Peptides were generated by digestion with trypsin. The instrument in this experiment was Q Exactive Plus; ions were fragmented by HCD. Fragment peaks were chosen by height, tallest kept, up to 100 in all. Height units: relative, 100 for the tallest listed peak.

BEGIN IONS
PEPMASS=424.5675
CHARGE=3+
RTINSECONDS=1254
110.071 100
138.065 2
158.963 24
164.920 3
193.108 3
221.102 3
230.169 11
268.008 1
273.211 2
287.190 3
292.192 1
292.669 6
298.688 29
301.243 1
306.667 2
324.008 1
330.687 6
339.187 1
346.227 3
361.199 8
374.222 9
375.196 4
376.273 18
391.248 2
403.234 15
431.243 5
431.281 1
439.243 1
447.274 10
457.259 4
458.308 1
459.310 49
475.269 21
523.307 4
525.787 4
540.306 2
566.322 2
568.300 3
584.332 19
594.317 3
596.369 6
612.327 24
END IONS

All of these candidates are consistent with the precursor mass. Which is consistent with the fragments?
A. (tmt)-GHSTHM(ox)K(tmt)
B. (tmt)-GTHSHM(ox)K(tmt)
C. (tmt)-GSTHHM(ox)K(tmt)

Candidate C, (tmt)-GSTHHM(ox)K(tmt).

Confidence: 99%
Interpreted peaks: y1 at 376.273, y2 at 523.307, y3++ at 330.687, b1 at 287.190, b2 at 374.222, b3 at 475.269, b4 at 612.327, b4++ at 306.667, b5++ at 375.196, y2-CH4SO at 459.310, y3-CH4SO at 596.369, y3-CH4SO++ at 298.688, b3-H2O at 457.259, b4-H2O at 594.317, a2 at 346.227, a3 at 447.274, a4 at 584.332, parent-CH4SO+++ at 403.234, imm H at 110.071, tag ion at 230.169